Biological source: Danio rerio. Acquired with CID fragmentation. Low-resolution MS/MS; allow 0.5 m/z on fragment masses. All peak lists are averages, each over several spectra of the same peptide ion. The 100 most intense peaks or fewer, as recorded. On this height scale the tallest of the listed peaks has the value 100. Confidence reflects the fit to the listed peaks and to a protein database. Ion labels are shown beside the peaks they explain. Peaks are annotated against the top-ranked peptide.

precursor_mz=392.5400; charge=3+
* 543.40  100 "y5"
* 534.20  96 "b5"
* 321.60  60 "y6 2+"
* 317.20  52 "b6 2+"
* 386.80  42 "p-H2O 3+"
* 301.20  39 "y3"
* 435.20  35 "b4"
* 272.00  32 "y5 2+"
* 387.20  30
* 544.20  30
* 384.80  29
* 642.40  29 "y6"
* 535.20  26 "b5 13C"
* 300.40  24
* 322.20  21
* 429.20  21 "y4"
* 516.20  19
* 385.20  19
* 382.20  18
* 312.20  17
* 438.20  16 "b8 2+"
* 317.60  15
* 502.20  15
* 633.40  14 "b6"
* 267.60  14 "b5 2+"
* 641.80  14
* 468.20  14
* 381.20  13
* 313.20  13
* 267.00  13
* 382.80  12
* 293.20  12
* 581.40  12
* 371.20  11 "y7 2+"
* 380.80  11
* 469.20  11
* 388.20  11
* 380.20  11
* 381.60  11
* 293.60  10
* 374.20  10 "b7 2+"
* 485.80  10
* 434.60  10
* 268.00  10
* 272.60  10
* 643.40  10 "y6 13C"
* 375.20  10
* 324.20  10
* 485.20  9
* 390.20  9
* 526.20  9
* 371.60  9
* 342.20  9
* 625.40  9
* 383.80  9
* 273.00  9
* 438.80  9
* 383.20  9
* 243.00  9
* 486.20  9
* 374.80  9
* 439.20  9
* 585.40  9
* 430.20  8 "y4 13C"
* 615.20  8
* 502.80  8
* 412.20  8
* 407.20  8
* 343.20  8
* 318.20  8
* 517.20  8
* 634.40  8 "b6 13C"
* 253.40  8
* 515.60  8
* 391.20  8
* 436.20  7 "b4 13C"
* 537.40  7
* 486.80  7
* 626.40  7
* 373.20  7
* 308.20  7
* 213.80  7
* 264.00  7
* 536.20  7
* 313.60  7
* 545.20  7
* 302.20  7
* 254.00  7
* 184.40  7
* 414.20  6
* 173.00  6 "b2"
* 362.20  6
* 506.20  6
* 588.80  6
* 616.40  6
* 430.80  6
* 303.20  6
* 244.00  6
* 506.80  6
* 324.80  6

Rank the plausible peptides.
1) ATDFVVNQPGK: confident, 99%

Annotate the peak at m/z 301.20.
For m/z 301.20, the assignment is y3: the last 3 residues (PGK), charge 1+.

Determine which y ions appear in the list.
y3, y4, y5, y6 and y7.

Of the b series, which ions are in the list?
b2, b4, b5, b6, b7 and b8.

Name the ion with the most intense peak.
The ion at m/z 543.40 is y5, corresponding to the last 5 residues (NQPGK), charge 1+.